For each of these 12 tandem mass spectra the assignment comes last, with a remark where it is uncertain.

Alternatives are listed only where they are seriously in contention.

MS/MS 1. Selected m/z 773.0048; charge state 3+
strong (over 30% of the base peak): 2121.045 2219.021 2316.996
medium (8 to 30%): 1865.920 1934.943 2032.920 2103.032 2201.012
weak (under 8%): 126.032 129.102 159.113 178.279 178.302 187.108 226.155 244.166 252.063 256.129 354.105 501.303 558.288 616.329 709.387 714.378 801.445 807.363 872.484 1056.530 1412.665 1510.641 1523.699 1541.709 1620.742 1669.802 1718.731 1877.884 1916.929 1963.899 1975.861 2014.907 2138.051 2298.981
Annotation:
mz,ion
244.17,y2 +PK
501.30,y4 +EK
616.33,y5 +D
801.45,y7 +GK
872.48,y8 +A
1510.64,y14
1963.90,y18
187.11,b2 +SV
354.11,b3 +S(ph)
807.36,b7
129.10,y1-18
226.16,y2-18
1056.53,y10-98
1412.67,y14-98
1541.71,y15-98
1669.80,y16-98
1865.92,y18-98
2032.92,y19-98
256.13,b3-98
709.39,b7-98
1718.73,b17-98
1975.86,b19-98
159.11,a2
2317.00,precursor
Putative peptide: SVS(ph)PVKEPSGDS(ph)DAGKDEKPK, medium, 75%; or SVS(ph)PVKEPS(ph)GDSDAGKDEKPK, very low, 20%

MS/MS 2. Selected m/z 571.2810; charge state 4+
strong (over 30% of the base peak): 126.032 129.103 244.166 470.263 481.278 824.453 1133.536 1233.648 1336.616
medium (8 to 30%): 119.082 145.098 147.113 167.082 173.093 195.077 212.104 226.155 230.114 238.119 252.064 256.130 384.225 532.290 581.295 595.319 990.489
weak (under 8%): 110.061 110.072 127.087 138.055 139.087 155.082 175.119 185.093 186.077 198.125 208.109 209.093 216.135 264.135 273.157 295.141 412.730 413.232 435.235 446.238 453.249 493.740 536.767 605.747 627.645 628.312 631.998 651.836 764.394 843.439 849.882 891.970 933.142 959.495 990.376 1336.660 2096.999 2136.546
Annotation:
mz,ion
147.11,y1 +K
244.17,y2 +P
470.26,y4 +PE
824.45,y7 +PKE
412.73,y7^2
1233.65,y11
627.65,y17^3
173.09,b2 +AT
129.10,y1-18
226.16,y2-18
581.30,y5-18
651.84,y12-98^2
891.97,y17-98^2
155.08,b2-18
256.13,b3-18
145.10,a2
384.23,int(PASK)
481.28,int(PPASK)
Putative peptide: ATTQPPASKS(ph)PPSQPKEPEPK, fairly high, 85%
Precursor error: -1.9 ppm | Order taken from the database: A1-T2, T3-Q4, P5-S10, P11-Q14, P15-E17, P18-E19

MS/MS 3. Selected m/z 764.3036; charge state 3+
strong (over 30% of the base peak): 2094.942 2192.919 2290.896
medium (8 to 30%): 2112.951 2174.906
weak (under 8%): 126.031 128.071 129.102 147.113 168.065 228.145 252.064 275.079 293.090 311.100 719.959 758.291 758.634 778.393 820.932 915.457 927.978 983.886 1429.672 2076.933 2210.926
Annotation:
mz,ion
147.11,y1 +K
778.39,y7
915.46,y8 +H
228.15,b2 +RA
129.10,y1-18
758.29,precursor-18^3
758.63,precursor-17^3
2290.90,precursor
Putative peptide: RAS(ph)TGSHSDETS(ph)HNSVTTEK, very low, 5%; or RAS(ph)TGSHS(ph)DETSHNSVTTEK, very low, 5%; or RAS(ph)TGS(ph)HSDETSHNSVTTEK, very low, 5%; or RASTGS(ph)HSDETS(ph)HNSVTTEK, very low, 5%

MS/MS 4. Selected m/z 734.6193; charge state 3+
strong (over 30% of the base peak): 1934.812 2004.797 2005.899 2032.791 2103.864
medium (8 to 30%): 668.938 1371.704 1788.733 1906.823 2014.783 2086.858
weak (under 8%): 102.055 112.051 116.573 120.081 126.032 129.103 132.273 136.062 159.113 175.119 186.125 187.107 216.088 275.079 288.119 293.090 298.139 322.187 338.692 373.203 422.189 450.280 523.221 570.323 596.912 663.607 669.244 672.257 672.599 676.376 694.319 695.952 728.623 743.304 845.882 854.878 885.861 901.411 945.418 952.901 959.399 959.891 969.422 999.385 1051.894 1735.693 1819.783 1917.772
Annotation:
mz,ion
175.12,y1 +R
322.19,y2 +F
450.28,y3 +K
676.38,y5 +PE
338.69,y5^2
422.19,y6^2 +S(ph)
523.22,y8^2 +SD
743.30,y12^2
1051.89,y17^2
187.11,b2 +VS
373.20,y6-98^2
694.32,y12-98^2
1788.73,y15-98
1917.77,y16-98
2004.80,y17-98
298.14,b3-18
159.11,a2
288.12,int(SEA)
102.06,Imm-E
120.08,Imm-F
Putative peptide: VSEAS(ph)YHTSDSDS(ph)PEKFR, medium, 65%; or VS(ph)EASYHTSDSDS(ph)PEKFR, very low, 15%; or VSEASY(ph)HTSDSDS(ph)PEKFR, very low, 15%

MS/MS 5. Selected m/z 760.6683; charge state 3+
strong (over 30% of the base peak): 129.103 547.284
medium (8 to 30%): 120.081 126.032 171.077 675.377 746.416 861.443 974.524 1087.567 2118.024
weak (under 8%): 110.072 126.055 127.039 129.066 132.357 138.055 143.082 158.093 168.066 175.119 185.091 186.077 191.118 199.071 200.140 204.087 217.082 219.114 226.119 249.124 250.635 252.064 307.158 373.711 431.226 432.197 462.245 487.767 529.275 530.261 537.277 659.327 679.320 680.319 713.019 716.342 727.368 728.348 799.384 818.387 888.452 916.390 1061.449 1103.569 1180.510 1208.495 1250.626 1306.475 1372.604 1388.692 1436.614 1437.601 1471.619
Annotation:
mz,ion
175.12,y1 +R
547.28,y5
675.38,y6 +K
746.42,y7 +A
373.71,y7^2
861.44,y8 +D
431.23,y8^2
974.52,y9 +L
487.77,y9^2
1103.57,y10 +E
219.11,b2 +FA
462.25,b4 +SR
1306.48,b11
158.09,y1-17
529.28,y5-18
530.26,y5-17
659.33,b6-98
716.34,b7-98
432.20,b8-98^2
1208.50,b11-98
1436.61,b13-98
191.12,a2
199.07,int(ES-18)
200.14,int(AK)
217.08,int(ES)
120.08,Imm-F
Putative peptide: FASRQS(ph)GM(ox)ESELDAKPTSSR, fairly high, 90%
Precursor error: -2.6 ppm | Order taken from the database: F1-A2, S3-R4, Q5-S10, P16-S19

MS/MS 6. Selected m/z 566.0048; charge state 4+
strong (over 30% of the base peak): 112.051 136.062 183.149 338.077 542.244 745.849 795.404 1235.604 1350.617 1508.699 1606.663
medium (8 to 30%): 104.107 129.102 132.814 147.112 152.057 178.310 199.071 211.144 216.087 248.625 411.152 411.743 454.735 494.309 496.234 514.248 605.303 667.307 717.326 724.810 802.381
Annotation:
mz,ion
147.11,y1 +K
494.31,y4 +PLH
411.74,y7^2 +EKA
724.81,y13^2
1606.66,y15 +GT
542.24,b5
129.10,y1-18
1235.60,y12-98
1350.62,y13-98
1508.70,y15-98
199.07,b2-18
411.15,b4-18
514.25,a5
183.15,int(PI-28)
211.14,int(PI)
Putative peptide: ESDPILGTDGS(ph)GDDEKAPLHK, fairly high, 85%
Precursor error: +0.2 ppm | Order taken from the database: E1-I5, G7-T8, D9-D14, E15-A17, P18-H20

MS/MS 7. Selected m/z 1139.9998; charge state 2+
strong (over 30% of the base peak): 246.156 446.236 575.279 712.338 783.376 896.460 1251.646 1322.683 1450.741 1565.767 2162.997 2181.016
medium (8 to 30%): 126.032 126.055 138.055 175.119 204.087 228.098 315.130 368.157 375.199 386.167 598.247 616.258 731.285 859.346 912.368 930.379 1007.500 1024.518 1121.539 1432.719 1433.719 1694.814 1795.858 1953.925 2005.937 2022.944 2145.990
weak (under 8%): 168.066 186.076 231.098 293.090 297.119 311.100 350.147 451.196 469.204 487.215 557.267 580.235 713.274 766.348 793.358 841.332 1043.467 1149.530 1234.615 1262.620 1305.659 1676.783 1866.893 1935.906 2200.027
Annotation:
mz,ion
175.12,y1 +R
246.16,y2 +A
375.20,y3 +E
446.24,y4 +A
575.28,y5 +E
712.34,y6 +H
783.38,y7 +A
896.46,y8 +I
1024.52,y9 +Q
1251.65,y11 +LN
1322.68,y12 +A
1450.74,y13 +Q
1565.77,y14 +D
1694.81,y15 +E
1795.86,y16 +T
1866.89,y17 +A
1953.93,y18 +S
557.27,y5-18
766.35,y7-17
1007.50,y9-17
1121.54,y10-17
1234.62,y11-17
1305.66,y12-17
1432.72,y13-18
1433.72,y13-17
2022.94,y19-98
228.10,b3-98
315.13,b4-98
386.17,b5-98
487.22,b6-98
616.26,b7-98
731.29,b8-98
859.35,b9-98
930.38,b10-98
1043.47,b11-98
231.10,int(TE)
Putative peptide: TGS(ph)SATEDQALNQIAHEAEAR, medium, 70%; or TGSS(ph)ATEDQALNQIAHEAEAR, very low, 15%; or T(ph)GSSATEDQALNQIAHEAEAR, very low, 10%

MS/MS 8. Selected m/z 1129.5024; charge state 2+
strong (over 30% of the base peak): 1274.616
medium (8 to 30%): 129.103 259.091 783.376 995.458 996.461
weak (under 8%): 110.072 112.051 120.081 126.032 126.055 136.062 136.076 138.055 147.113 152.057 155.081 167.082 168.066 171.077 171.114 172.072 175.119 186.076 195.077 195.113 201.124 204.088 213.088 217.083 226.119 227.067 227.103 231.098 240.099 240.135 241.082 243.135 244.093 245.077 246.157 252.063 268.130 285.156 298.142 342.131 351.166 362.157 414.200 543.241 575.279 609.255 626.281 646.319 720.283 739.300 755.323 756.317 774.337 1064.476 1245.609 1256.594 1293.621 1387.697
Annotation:
mz,ion
175.12,y1 +R
246.16,y2 +A
575.28,y5 +AEE
646.32,y6 +A
783.38,y7 +H
995.46,y9 +PD
172.07,b2 +NG
285.16,b3 +L
414.20,b4 +E
543.24,b5 +E
1064.48,y10-98
1274.62,y12-98
1387.70,y13-98
268.13,b3-17
626.28,b6-18
755.32,b7-18
171.11,int(GL)
213.09,int(PD)
231.10,int(ET)
241.08,int(EE-18)
243.14,int(LE)
259.09,int(EE)
110.07,Imm-H
Putative peptide: NGLEETEIPLS(ph)PDHAAEEAR, high, 99%
Precursor error: +0.1 ppm | Order taken from the database: N1-G2, T6-S11, P12-D13, A16-E18

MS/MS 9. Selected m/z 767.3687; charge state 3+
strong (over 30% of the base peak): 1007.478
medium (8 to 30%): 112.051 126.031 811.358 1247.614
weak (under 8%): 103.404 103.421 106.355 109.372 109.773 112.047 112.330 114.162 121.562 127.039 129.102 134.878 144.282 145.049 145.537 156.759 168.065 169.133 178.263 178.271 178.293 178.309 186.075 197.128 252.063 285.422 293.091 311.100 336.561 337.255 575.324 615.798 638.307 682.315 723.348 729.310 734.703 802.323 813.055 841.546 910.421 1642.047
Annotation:
mz,ion
682.32,y6
811.36,y7 +E
910.42,y8 +V
1007.48,y9 +P
723.35,b6
638.31,b11-18^2
734.70,precursor-98^3
169.13,int(VP-28)
197.13,int(VP)
Putative peptide: KTS(ph)VNLQQQSVPVEGESYAR, very low, 35%; or KTSVNLQQQS(ph)VPVEGESYAR, very low, 30%; or KT(ph)SVNLQQQSVPVEGESYAR, very low, 25%

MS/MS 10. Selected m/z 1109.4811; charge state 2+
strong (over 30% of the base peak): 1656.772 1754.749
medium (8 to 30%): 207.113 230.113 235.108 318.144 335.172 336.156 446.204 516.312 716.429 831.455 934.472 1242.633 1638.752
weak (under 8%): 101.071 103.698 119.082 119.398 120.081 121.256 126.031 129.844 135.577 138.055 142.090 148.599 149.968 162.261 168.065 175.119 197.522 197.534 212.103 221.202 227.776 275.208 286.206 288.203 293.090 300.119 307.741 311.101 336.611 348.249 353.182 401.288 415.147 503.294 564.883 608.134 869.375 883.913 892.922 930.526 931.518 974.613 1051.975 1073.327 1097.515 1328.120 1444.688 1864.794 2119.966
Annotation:
mz,ion
175.12,y1 +R
288.20,y2 +L
401.29,y3 +I
516.31,y4 +D
716.43,y6 +SL
831.46,y7 +D
930.53,y8 +V
1097.52,y9 +S(ph)
1754.75,y15
235.11,b2 +SF
336.16,b3 +T
1242.63,y11-98
1444.69,y13-98
1656.77,y15-98
1864.79,y16-18
892.92,y16-98^2
318.14,b3-18
446.20,b4-18
207.11,a2
212.10,int(TQ-18)
230.11,int(TQ)
300.12,int(PDS)
415.15,int(PDSD)
101.07,Imm-Q
120.08,Imm-F
Putative peptide: SFTQPDSDNES(ph)VDSLDILR, high, 99%
Precursor error: +0.1 ppm | Order taken from the database: S1-F2, P5-E10, S14-L15

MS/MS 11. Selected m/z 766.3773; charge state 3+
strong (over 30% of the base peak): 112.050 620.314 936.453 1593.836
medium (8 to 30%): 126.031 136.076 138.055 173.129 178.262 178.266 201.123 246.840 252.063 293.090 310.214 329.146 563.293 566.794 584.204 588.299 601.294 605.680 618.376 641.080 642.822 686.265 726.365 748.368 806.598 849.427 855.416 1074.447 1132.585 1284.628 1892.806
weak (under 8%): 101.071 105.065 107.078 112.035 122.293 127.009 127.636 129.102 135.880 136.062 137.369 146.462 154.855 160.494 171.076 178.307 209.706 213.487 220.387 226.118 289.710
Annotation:
mz,ion
563.29,y5
620.31,y6 +G
748.37,y7 +Q
849.43,y8 +T
936.45,y9 +S
1132.59,y11 +PV
566.79,y11^2
855.42,y16^2
201.12,b2 +IS
588.30,b6
173.13,a2
310.21,int(PIV)
101.07,Imm-Q
Putative peptide: ISTASQPIVTS(ph)PVSTQGPSFGR, fairly high, 85%
Precursor error: +0.0 ppm | Order taken from the database: I1-S2, T3-Q6, P7-S11, P12-V13, P18-R22

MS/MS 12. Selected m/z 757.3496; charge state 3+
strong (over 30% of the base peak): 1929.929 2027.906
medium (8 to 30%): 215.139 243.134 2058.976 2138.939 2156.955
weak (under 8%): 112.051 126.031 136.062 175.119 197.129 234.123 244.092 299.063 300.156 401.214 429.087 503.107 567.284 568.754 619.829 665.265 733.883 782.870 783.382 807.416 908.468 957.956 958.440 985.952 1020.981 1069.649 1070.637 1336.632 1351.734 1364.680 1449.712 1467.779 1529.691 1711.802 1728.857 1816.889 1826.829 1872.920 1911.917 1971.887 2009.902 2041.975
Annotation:
mz,ion
175.12,y1 +R
401.21,y3 +PE
665.27,y5 +PS(ph)
568.75,y9^2
1336.63,y11 +SI
1449.71,y12 +L
782.87,y13^2 +D
1711.80,y14 +F
1826.83,y15 +D
985.95,y17^2 +GS
2027.91,y18 +G
2156.96,y19 +E
243.13,b2 +LE
300.16,b3 +G
567.28,y5-98
619.83,y11-98^2
1351.73,y12-98
733.88,y13-98^2
807.42,y14-98^2
1728.86,y15-98
1872.92,y17-98
1929.93,y18-98
2009.90,y18-18
2058.98,y19-98
2138.94,y19-18
215.14,a2
244.09,int(EGG)
Putative peptide: LEGGSDFDLSILDRSPS(ph)PER, fairly high, 95%
Precursor error: +0.3 ppm | Order taken from the database: G4-S5, S10-I11, L12-S15, P16-S17, P18-E19

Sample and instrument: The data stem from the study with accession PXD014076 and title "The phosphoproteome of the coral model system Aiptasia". This sample is of Exaiptasia diaphana origin. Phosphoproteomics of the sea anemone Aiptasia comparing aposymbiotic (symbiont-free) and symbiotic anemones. The digest was prepared with trypsin. Fragments with a clear isotope pattern were recalculated as singly charged ions.